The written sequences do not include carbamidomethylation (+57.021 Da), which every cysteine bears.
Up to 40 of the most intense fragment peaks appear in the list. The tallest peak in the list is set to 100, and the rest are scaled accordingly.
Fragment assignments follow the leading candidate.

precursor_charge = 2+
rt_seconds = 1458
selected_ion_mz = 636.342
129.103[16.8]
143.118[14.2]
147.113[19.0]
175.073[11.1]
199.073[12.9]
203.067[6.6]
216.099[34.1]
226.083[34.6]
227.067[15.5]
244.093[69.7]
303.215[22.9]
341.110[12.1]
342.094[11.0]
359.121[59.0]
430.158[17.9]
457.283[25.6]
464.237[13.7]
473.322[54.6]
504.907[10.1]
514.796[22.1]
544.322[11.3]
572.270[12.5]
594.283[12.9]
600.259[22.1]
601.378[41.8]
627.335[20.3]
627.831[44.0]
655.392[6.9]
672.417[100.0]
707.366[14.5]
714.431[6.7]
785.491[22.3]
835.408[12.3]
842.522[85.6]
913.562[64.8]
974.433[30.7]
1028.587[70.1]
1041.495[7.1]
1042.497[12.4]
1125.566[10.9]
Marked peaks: 129.103 [y1-H2O], 147.113 [y1], 216.099 [a2], 226.083 [b2-H2O], 227.067 [b2-NH3], 244.093 [b2], 303.215 [y2], 341.110 [b3-H2O], 342.094 [b3-NH3], 359.121 [b3], 430.158 [b4], 457.283 [y9^2+], 473.322 [y4], 514.796 [y10^2+], 572.270 [a6], 600.259 [b6], 601.378 [y5], 627.335 [p-H2O^2+], 627.831 [p-NH3^2+], 655.392 [y6-NH3], 672.417 [y6], 842.522 [y8], 913.562 [y9], 1028.587 [y10], 1125.566 [b11]
Putative peptide: N[Deamidated]QDAGLAQGLRK, probability 65%; alternatively NQ[Deamidated]DAGLAQGLRK, probability 30%
The fragments leave the site open.
Taxon: Homo sapiens

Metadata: The sample was sourced from Homo sapiens. The protease used was trypsin. Fragmentation mode: HCD.